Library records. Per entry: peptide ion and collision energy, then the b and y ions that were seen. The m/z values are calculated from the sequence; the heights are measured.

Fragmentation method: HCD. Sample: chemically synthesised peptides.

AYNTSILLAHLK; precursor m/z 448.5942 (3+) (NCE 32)
• 147.1128:7 y1+
• 234.6501:1 y4++
• 235.1077:17 b2+
• 260.1969:15 y2+
• 291.1921:4 y5++
• 347.7342:6 y6++
• 349.1506:5 b3+
• 397.2558:30 y3+
• 404.2762:1 y7++
• 447.7922:3 y8++
• 450.1983:4 b4+
• 468.2929:51 y4+
• 498.3160:3 y9++
• 537.2303:3 b5+
• 555.3375:3 y10++
• 581.3770:69 y5+
• 636.8691:2 y11++
• 650.3144:2 b6+
• 694.4610:100 y6+
• 807.5451:19 y7+
• 894.5771:29 y8+
• 995.6248:7 y9+
• 1109.6677:2 y10+

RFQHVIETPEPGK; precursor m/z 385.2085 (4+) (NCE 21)
• 147.1128:9 y1+
• 151.0972:10 y3++
• 204.1343:15 y2+
• 261.1538:1 b6+++
• 264.1448:14 y5++
• 285.1508:6 b4++
• 301.1870:80 y3+
• 334.6850:19 b5++
• 370.2014:1 b9+++
• 379.1900:2 y7++
• 391.2270:24 b6++
• 412.2191:13 y11+++
• 413.2156:3 b10+++
• 430.2296:3 y4+
• 432.2354:1 b3+
• 455.7483:58 b7++
• 485.2662:3 y9++
• 506.2722:100 b8++
• 527.2824:10 y5+
• 569.2943:8 b4+
• 619.3198:2 b10++
• 668.3627:10 b5+
• 781.4468:2 b6+

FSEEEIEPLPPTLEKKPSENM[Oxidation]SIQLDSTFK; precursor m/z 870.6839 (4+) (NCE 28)
• 147.1128:6 y1+
• 235.1077:11 b2+
• 294.1812:8 y2+
• 364.1503:3 b3+
• 395.2289:3 y3+
• 482.2609:14 y4+
• 493.1929:8 b4+
• 597.2878:7 y5+
• 622.2355:11 b5+
• 710.3719:7 y6+
• 735.3196:5 b6+
• 770.3947:8 y20+++
• 802.7455:100 y21+++
• 806.8798:4 y14++
• 838.4305:12 y7+
• 840.4402:4 y22+++
• 864.3622:9 b7+
• 870.4406:83 b15++
• 870.9273:58 y15++
• 934.9747:7 y16++
• 951.5146:3 y8+
• 999.4960:6 y17++
• 1038.5466:6 y9+
• 1039.5284:4 y27+++
• 1056.0381:4 y18++
• 1074.4990:5 b9+
• 1082.5426:3 y28+++
• 1106.5619:4 y19++
• 1111.5533:2 y29+++
• 1155.0883:18 y20++
• 1185.5820:3 y10+
• 1203.6147:36 y21++
• 1299.6249:4 y11+
• 1308.6831:8 y23++
• 1612.7523:6 y14+

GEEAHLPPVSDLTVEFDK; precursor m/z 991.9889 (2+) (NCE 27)
• 147.1128:2 y1+
• 187.0713:1 b2+
• 262.1397:3 y2+
• 316.1139:1 b3+
• 387.1510:1 b4+
• 409.2082:5 y3+
• 524.2100:30 b5+
• 538.2507:5 y4+
• 637.2940:95 b6+
• 673.8329:5 b13++
• 673.8455:5 y12++
• 723.3672:1 b14++
• 730.3876:1 y13++
• 734.3468:2 b7+
• 738.3668:2 y6+
• 787.8885:1 b15++
• 798.9171:4 y14++
• 834.4356:2 y15++
• 851.4509:3 y7+
• 898.9569:2 y16++
• 918.9362:1 b17++
• 930.4680:2 b9+
• 966.4778:1 y8+
• 1017.5000:1 b10+
• 1053.5099:3 y9+
• 1132.5270:2 b11+
• 1152.5782:1 y10+
• 1245.6110:1 b12+
• 1249.6311:5 y11+
• 1346.6587:100 b13+
• 1346.6838:100 y12+
• 1445.7271:2 b14+
• 1459.7679:10 y13+
• 1574.7697:2 b15+
• 1596.8268:1 y14+
• 1721.8381:1 b16+
• 1836.8650:1 b17+

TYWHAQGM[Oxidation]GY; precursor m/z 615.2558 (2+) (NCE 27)
• 182.0812:87 y1+
• 239.1026:100 y2+
• 265.1183:40 b2+
• 451.1976:31 b3+
• 524.7189:18 b9++
• 588.2565:26 b4+
• 642.2552:19 y6+
• 659.2936:36 b5+
• 787.3522:54 b6+
• 844.3737:47 b7+
• 965.3934:74 y8+
• 991.4091:56 b8+
• 1048.4305:35 b9+

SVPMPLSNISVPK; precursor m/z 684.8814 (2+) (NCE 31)
• 147.1128:2 y1+
• 187.1077:8 b2+
• 244.1656:26 y2+
• 284.1605:7 b3+
• 343.2340:2 y3+
• 415.2010:1 b4+
• 429.2582:1 y8++
• 430.2660:4 y4+
• 477.7846:67 y9++
• 543.3048:8 y10++
• 591.8312:20 y11++
• 657.3930:4 y6+
• 744.4250:13 y7+
• 857.5091:7 y8+
• 939.4968:5 b9+
• 954.5618:100 y9+
• 1085.6023:6 y10+
• 1182.6552:16 y11+

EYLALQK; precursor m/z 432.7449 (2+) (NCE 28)
• 147.1128:13 y1+
• 230.1499:1 y4++
• 275.1714:32 y2+
• 286.6920:16 y5++
• 293.1132:13 b2+
• 368.2236:1 y6++
• 388.2554:55 y3+
• 406.1973:2 b3+
• 459.2926:100 y4+
• 477.2344:1 b4+
• 572.3766:56 y5+
• 735.4399:3 y6+

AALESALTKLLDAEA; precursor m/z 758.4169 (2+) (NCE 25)
• 143.0815:14 b2+
• 219.0975:63 y2+
• 256.1656:61 b3+
• 290.1347:39 y3+
• 385.2082:61 b4+
• 405.1616:56 y4+
• 443.2556:9 b9++
• 472.2402:27 b5+
• 499.7977:14 b10++
• 518.2457:20 y5+
• 543.2773:65 b6+
• 556.3397:15 b11++
• 613.8531:90 b12++
• 630.8377:6 y12++
• 631.3297:20 y6+
• 649.3718:64 b13++
• 656.3614:52 b7+
• 687.3798:11 y13++
• 713.8930:43 b14++
• 757.4091:35 b8+
• 759.4247:46 y7+
• 860.4724:81 y8+
• 885.5040:20 b9+
• 973.5565:75 y9+
• 998.5881:59 b10+
• 1044.5935:42 y10+
• 1111.6721:100 b11+
• 1131.6256:76 y11+
• 1226.6991:46 b12+
• 1260.6682:34 y12+
• 1297.7362:41 b13+
• 1373.7522:4 y13+

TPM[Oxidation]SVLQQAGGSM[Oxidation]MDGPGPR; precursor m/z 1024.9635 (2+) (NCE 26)
• 175.1190:17 y1+
• 483.2674:57 y5+
• 532.2436:24 b5+
• 645.3276:24 b6+
• 773.3862:14 b7+
• 901.4448:56 b8+
• 972.4819:25 b9+
• 1077.4452:100 y11+
• 1148.4823:62 y12+
• 1276.5409:73 y13+
• 1404.5995:26 y14+
• 1517.6835:28 y15+

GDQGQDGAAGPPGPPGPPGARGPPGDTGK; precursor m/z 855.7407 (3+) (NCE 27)
• 147.1128:2 y1+
• 173.0557:4 b2+
• 204.1343:3 y2+
• 301.1143:11 b3+
• 305.1819:15 y3+
• 358.1357:4 b4+
• 420.2089:1 y4+
• 442.7329:2 y9++
• 477.2303:2 y5+
• 486.1943:5 b5+
• 506.7621:1 y11++
• 555.2885:3 y12++
• 574.2831:2 y6+
• 601.2213:6 b6+
• 603.8149:10 y13++
• 632.3256:4 y14++
• 658.2427:1 b7+
• 671.3359:4 y7+
• 680.8521:12 y15++
• 728.3574:4 y8+
• 729.3784:33 y16++
• 757.8892:13 y17++
• 800.3170:7 b9+
• 806.4155:28 y18++
• 854.9419:100 y19++
• 857.3384:5 b10+
• 883.4526:86 y20++
• 884.4584:32 y9+
• 918.9712:54 y21++
• 954.4897:9 y22++
• 955.4955:4 y10+
• 983.0005:31 y23++
• 1040.5139:26 y24++
• 1104.5432:4 y25++
• 1108.4653:3 b13+
• 1133.0540:16 y26++
• 1206.6226:4 y13+
• 1263.6440:2 y14+
• 1360.6968:5 y15+
• 1457.7495:2 y16+
• 1514.7710:3 y17+
• 1611.8237:3 y18+